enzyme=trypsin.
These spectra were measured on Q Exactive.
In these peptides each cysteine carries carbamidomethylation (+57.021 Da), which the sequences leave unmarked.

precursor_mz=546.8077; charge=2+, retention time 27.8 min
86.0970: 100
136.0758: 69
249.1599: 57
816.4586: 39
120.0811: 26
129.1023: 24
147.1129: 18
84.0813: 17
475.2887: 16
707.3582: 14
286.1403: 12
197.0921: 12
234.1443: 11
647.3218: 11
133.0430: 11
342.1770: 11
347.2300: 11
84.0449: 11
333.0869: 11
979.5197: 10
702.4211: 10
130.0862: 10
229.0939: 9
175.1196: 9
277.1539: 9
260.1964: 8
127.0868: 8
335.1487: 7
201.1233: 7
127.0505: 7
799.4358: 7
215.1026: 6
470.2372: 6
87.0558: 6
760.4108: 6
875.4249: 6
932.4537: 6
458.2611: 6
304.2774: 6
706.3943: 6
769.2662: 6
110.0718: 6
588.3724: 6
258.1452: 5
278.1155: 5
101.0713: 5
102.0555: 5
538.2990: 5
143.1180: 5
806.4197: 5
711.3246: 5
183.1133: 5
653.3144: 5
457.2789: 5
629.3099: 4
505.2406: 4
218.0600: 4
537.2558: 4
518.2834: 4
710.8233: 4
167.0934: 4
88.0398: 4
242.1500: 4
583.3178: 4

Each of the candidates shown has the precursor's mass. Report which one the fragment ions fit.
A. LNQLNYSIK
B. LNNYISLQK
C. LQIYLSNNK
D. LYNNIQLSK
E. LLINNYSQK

The peptide is LYNNIQLSK (D). Per candidate, the matched b and y ions number 5 for A, 6 for B, 3 for C, 10 for D and 2 for E.

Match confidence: very high, 99%
Annotated peaks:
86.0970,imm. L/I
136.0758,imm. Y
249.1599,a2
816.4586,y7
129.1023,y1-H2O
147.1129,y1
84.0813,imm. K-NH3
475.2887,y4
234.1443,y2
342.1770,internal NNI
347.2300,y3
84.0449,imm. Q-NH3
979.5197,y8
702.4211,y6
130.0862,y1-NH3
229.0939,internal NN
277.1539,b2
201.1233,internal LS
799.4358,y7-NH3
470.2372,internal NNIQ
87.0558,imm. N
458.2611,y4-NH3
588.3724,y5
278.1155,internal YN
101.0713,imm. Q
538.2990,precursor-NH3²⁺
183.1133,internal LS-H2O
457.2789,y4-H2O
505.2406,b4
242.1500,internal IQ